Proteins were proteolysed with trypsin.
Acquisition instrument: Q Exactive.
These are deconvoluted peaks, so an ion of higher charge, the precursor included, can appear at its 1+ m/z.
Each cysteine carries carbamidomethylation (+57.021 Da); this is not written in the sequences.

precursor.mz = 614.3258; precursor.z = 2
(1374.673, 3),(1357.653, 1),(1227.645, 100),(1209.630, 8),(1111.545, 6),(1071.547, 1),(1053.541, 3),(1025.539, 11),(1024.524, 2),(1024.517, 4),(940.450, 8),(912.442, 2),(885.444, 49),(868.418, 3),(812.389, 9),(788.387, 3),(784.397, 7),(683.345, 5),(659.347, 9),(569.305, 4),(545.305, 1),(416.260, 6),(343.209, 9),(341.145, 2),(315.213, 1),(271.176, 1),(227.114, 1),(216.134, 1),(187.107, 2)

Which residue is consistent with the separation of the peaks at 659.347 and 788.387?
The spacing of 129.040 matches glutamate (E), whose residue mass is 129.043.

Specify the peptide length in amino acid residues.
10 residues in total.

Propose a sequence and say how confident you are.
VSRPENEQLR (secure)

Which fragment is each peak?
187.107 -> b2, 271.176 -> y2-NH3, 315.213 -> a3, 341.145 -> PEN internal, 343.209 -> b3, 416.260 -> y3, 545.305 -> y4, 569.305 -> b5, 659.347 -> y5, 683.345 -> b6, 784.397 -> a7, 788.387 -> y6, 812.389 -> b7, 868.418 -> y7-NH3, 885.444 -> y7, 940.450 -> b8, 1024.517 -> y8-NH3, 1025.539 -> a9, 1053.541 -> b9, 1111.545 -> y9-NH3, 1227.645 -> p

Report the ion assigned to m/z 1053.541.
The peak at m/z 1053.541 is b9: the first 9 residues (VSRPENEQL), charge 1+.

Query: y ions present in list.
y3, y4, y5, y6 and y7.